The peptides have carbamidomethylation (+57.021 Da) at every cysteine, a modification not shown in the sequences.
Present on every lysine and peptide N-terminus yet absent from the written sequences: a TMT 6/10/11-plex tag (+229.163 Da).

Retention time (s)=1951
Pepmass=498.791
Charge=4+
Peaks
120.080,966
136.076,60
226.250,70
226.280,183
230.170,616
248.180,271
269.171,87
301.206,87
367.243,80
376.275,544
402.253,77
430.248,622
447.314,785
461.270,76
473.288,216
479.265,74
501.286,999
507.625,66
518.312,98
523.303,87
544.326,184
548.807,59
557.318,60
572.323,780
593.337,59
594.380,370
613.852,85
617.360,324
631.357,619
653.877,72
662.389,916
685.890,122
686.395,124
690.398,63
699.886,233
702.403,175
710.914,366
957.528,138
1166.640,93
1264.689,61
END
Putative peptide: AEAAPPLRPEHFAK (0.99)
Molecular formula: C86[13C]8H148N22[15N]2O23; Calculated mass: 1991.1358 Da; Explained intensity: 84%; Protein: Calmodulin-regulated spectrin-associated protein 1 (CAMSAP1, Q5T5Y3); Position in protein: 924-937; Order not shown by the fragments: P6-L7, P9-E10
Peak identities: 376.28 y1, 447.31 y2, 594.38 y3, 957.53 y6, 479.27 y6^2, 557.32 y7^2, 662.39 y9^2, 710.91 y10^2, 301.21 b1, 430.25 b2, 501.29 b3, 572.32 b4, 518.31 b8^2, 631.36 b10^2, 699.89 b11^2, 548.81 y7-NH3^2, 653.88 y9-NH3^2, 702.40 y10-NH3^2, 402.25 a2, 473.29 a3, 544.33 a4, 367.24 int. PLR, 593.34 int. PLRPE, 120.08 F immonium, 230.17 intact tag

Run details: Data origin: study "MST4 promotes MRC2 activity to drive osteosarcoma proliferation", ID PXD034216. This sample is of Homo sapiens origin. The sample: strain: SaOS-2; material: osteosarcoma cells; tmt mix: MST4 overexpression and empty vector control, three replicates each. Proteolytic enzyme: trypsin. Setup: Orbitrap Fusion, HCD.